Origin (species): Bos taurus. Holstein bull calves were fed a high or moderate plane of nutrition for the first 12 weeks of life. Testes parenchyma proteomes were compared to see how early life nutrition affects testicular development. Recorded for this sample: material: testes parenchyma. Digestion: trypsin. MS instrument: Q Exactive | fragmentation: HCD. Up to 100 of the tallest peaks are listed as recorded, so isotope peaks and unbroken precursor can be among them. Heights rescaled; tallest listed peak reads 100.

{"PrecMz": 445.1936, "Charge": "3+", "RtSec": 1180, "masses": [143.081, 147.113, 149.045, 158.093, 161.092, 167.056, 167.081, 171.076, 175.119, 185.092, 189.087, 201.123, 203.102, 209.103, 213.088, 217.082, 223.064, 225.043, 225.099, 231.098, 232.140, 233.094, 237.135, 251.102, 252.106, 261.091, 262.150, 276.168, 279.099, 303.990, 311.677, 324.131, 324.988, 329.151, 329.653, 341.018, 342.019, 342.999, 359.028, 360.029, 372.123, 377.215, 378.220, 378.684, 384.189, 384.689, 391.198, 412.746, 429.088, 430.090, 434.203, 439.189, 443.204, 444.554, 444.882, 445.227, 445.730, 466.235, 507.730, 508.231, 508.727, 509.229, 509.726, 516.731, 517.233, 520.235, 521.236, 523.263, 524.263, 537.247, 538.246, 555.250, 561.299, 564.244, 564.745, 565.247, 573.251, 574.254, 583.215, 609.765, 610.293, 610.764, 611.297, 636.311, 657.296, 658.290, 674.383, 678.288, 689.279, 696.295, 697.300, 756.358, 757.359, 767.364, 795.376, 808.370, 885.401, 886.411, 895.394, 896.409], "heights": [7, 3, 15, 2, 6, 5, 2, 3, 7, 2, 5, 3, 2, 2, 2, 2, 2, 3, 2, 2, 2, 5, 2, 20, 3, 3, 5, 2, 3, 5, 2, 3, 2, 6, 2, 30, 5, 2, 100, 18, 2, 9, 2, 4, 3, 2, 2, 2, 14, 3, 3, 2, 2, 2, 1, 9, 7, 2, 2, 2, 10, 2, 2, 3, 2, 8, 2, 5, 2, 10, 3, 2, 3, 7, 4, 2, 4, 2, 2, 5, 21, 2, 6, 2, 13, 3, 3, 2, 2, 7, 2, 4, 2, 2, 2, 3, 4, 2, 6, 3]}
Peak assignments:
| m/z | ion |
|---|---|
| 175.119 | y_1 +R |
| 262.150 | y_2 +S |
| 391.198 | y_3 +E |
| 520.235 | y_4 +E |
| 657.296 | y_5 +H |
| 329.151 | y_5^2 |
| 756.358 | y_6 +V |
| 378.684 | y_6^2 |
| 885.401 | y_7 +E |
| 443.204 | y_7^2 |
| 508.727 | y_8^2 +M |
| 573.251 | y_9^2 +E |
| 189.087 | b_2 +ST |
| 158.093 | y_1-NH3 |
| 434.203 | y_7-H2O^2 |
| 564.244 | y_9-H2O^2 |
| 171.076 | b_2-H2O |
| 161.092 | a_2 |
| 439.189 | precursor-H2O^3 |
| 329.653 | y_5^2 iso1 |
| 509.229 | y_8^2 iso1 |
| 509.726 | y_8^2 iso2 |
| 521.236 | y_4 iso1 |
| 564.745 | y_9-H2O^2 iso1 |
| 565.247 | y_9-H2O^2 iso2 |
| 757.359 | y_6 iso1 |
| 886.411 | y_7 iso1 |
Ranked matches:
1. STEMEVHEESR (prob. 99%)
Monoisotopic mass: 1332.5616 Da
Explained intensity: 21%
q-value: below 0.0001
From protein: Phosphatase and actin regulator (PHACTR2, A0AAA9RUN2)
Location: 620-630
Residues whose order the peaks leave open: S1-T2
Further peaks fit a co-eluting peptide: IDAHSGDVC(cam)TTR (3+, m/z 444.54): y_2 276.168, y_3 377.215, y_4 537.247, y_5 636.311, b_7 696.295, y_8 895.394